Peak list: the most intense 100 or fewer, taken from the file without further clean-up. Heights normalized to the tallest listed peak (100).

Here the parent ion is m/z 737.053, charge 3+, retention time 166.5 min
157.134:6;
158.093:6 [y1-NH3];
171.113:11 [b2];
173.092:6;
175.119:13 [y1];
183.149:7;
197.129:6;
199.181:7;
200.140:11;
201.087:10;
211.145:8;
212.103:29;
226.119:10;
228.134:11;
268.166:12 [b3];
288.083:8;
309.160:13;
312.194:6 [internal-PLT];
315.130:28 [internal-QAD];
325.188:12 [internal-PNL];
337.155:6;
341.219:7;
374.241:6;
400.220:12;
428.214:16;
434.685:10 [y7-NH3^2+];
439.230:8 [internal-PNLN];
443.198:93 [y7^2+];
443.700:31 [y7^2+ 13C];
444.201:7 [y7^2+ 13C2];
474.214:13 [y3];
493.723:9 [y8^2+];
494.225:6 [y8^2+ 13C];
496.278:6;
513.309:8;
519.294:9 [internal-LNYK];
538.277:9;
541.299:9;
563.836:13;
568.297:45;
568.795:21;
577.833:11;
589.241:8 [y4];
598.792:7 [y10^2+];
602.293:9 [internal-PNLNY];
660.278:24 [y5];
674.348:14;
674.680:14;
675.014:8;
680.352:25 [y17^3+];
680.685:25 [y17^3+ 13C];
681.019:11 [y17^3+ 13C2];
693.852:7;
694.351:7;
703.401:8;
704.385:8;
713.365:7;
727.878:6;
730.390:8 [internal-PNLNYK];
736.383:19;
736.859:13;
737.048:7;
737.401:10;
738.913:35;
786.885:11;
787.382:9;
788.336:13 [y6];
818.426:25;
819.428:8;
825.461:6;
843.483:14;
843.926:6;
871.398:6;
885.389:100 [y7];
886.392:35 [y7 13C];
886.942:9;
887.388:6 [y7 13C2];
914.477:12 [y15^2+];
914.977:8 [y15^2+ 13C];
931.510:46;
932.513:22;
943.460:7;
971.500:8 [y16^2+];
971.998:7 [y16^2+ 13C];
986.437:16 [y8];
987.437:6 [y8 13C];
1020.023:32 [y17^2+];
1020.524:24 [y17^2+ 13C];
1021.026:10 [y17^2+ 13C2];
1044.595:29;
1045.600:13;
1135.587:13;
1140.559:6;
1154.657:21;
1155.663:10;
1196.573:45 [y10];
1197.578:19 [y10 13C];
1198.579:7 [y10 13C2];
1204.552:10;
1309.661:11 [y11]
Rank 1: AVPNLNYKLPLTPQADAC[Nethylmaleimide]R
Match confidence: 0.99
Could also be: none
Modified residues: N-ethylmaleimide on C18
Formula: C98H157N27O29S
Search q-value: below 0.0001
Source protein: Rabconnectin-3B, isoform A (Rbcn-3B, Q9W543)
Protein's organism: Drosophila melanogaster
Residues the ladder does not order: A1-V2, L5-K8, P10-L11, A17-C18

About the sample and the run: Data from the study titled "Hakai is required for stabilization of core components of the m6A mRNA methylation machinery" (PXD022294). Sample source (organism): Drosophila melanogaster. Experimental condition: strain: S2R+; material: cells; genotype: control knockdown (lacZ dsRNA). Proteolysis was carried out with trypsin. Fragmentation by HCD; spectra measured on Q Exactive Plus.